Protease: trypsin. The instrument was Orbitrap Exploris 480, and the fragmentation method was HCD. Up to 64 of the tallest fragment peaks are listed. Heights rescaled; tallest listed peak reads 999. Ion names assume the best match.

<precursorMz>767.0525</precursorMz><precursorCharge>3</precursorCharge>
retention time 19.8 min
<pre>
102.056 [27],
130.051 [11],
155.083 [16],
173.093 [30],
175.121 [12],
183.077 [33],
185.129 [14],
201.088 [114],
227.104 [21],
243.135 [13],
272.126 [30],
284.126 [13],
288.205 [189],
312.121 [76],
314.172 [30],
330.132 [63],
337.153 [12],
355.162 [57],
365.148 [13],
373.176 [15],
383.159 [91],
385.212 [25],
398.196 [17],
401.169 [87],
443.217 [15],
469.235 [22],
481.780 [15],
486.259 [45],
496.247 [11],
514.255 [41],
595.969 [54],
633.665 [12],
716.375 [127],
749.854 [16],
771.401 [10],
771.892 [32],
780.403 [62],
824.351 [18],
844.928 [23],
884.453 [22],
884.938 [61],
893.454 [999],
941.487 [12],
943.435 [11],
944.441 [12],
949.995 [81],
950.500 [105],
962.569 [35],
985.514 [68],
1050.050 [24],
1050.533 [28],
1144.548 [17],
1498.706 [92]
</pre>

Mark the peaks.
y1 = 175.121 | y2 = 288.205 | y8²⁺ = 481.780 | y13²⁺ = 716.375 | y14²⁺ = 780.403 | y15²⁺ = 844.928 | y16²⁺ = 893.454 | y17²⁺ = 949.995 | y18²⁺ = 985.514 | b2 = 201.088 | b3 = 330.132 | b4 = 401.169 | b5 = 514.255 | y14-H2O²⁺ = 771.401 | y14-NH3²⁺ = 771.892 | y16-H2O²⁺ = 884.453 | y16-NH3²⁺ = 884.938 | y17-NH3²⁺ = 941.487 | b2-H2O = 183.077 | b3-H2O = 312.121 | b4-H2O = 383.159 | b5-H2O = 496.247 | a1 = 102.056 | a2 = 173.093 | a4 = 373.176 | a5 = 486.259 | int PG = 155.083 | int AL = 185.129 | int PE = 227.104 | int AEA = 272.126 | int PGE = 284.126 | int EAL = 314.172 | int PEQ-H2O = 337.153 | int PEQ = 355.162 | int AEAL = 385.212 | y17²⁺ 13C = 950.500

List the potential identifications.
1) EAEALPEQPGEADFAGRKDLR [0.99]

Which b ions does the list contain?
b2, b3, b4 and b5.

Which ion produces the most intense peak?
You are looking at y16²⁺ at m/z 893.454, which corresponds to the last 16 residues (PEQPGEADFAGRKDLR), charge 2+.

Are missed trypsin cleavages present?
Yes: after R17 and K18 (2 in all).